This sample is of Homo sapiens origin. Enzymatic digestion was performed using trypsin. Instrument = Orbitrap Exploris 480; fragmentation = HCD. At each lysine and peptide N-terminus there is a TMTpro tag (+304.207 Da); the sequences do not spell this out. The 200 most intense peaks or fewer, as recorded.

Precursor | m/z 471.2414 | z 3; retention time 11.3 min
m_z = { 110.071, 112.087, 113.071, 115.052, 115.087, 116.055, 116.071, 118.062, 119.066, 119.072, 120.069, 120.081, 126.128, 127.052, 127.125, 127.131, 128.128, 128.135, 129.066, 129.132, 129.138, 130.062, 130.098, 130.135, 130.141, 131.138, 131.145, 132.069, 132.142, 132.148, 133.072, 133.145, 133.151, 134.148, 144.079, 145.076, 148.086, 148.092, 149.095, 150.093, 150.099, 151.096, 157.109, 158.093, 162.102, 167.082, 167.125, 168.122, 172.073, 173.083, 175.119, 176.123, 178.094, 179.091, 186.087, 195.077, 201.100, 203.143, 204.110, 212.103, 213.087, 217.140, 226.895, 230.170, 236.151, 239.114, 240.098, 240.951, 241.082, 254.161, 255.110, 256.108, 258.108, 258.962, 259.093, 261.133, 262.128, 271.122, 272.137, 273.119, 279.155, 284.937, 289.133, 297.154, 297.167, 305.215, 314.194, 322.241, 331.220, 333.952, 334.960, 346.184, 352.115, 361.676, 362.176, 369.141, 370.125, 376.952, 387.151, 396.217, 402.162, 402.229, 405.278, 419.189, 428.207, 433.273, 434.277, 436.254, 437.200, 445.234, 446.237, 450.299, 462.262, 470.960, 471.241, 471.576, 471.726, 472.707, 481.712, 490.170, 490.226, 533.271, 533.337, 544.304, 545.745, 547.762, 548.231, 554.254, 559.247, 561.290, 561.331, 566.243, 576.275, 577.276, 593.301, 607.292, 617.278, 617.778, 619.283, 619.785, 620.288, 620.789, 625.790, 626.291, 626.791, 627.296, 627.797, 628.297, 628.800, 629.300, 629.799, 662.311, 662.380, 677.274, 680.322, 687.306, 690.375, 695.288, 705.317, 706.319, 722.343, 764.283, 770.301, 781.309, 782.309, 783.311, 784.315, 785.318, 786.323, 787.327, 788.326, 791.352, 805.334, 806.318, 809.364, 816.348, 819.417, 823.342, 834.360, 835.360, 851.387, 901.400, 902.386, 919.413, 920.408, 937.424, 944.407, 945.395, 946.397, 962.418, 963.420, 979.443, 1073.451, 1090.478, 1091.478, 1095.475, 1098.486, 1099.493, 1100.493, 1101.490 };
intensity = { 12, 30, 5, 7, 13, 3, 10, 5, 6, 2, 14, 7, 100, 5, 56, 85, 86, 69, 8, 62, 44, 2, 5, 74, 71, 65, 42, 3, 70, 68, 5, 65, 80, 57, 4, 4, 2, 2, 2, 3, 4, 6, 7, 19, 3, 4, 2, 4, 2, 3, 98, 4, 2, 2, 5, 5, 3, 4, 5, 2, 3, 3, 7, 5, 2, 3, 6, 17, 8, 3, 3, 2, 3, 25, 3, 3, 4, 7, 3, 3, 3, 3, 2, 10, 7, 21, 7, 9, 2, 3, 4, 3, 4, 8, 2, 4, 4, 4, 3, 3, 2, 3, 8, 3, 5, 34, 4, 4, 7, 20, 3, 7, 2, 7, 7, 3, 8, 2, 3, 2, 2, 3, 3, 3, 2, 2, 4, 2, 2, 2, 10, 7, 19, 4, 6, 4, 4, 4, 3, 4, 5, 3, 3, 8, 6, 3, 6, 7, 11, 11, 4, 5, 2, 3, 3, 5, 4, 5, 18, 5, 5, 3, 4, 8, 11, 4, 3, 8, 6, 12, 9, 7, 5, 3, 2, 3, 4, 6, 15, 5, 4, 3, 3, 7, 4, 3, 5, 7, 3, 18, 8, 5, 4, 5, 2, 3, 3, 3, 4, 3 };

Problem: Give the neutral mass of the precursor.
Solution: Mass (neutral) 1410.702 Da, computed as (m/z − 1.00728) × 3.

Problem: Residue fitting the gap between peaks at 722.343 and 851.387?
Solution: For a gap of 129.044, the match is glutamate (E), with residue mass 129.043.

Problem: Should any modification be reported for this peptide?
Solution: No, none to report.

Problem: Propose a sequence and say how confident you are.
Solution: {"QQEEMMRR": 0.99}

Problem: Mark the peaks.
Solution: 112.087 R-NH3 immonium, 126.128 tag reporter, 127.125 tag reporter, 127.131 tag reporter, 128.128 tag reporter, 128.135 tag reporter, 129.132 tag reporter, 129.138 tag reporter, 130.135 tag reporter, 130.141 tag reporter, 131.138 tag reporter, 131.145 tag reporter, 132.142 tag reporter, 132.148 tag reporter, 133.145 tag reporter, 133.151 tag reporter, 134.148 tag reporter, 157.109 y1-H2O+, 158.093 y1-NH3+, 175.119 y1+, 176.123 y1+ iso1, 297.154 y4++, 305.215 cleaved tag, 314.194 y2-NH3+, 331.220 y2+, 361.676 y5++, 362.176 y5++ iso1, 369.141 internal QEE-H2O, 387.151 internal QEE, 405.278 a1+, 419.189 internal MMR, 433.273 b1+, 434.277 b1+ iso1, 445.234 y3-NH3+, 446.237 y3-NH3+ iso1, 462.262 y3+, 471.241 precursor+++, 471.576 precursor+++ iso1, 481.712 y7-NH3++, 490.226 y7++, 533.337 a2+, 544.304 b2-NH3+, 548.231 internal EMMR, 561.331 b2+, 576.275 y4-NH3+, 577.276 y4-NH3+ iso1, 593.301 y4+, 662.380 a3+, 690.375 b3+, 705.317 y5-NH3+, 706.319 y5-NH3+ iso1, 722.343 y5+, 819.417 b4+, 834.360 y6-NH3+, 835.360 y6-NH3+ iso1, 851.387 y6+, 962.418 y7-NH3+, 963.420 y7-NH3+ iso1, 979.443 y7+

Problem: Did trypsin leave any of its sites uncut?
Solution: 1 missed: after R7.

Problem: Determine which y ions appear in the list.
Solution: y1, y2, y3, y4, y5, y6 and y7.

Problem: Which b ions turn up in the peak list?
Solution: b1, b2, b3 and b4.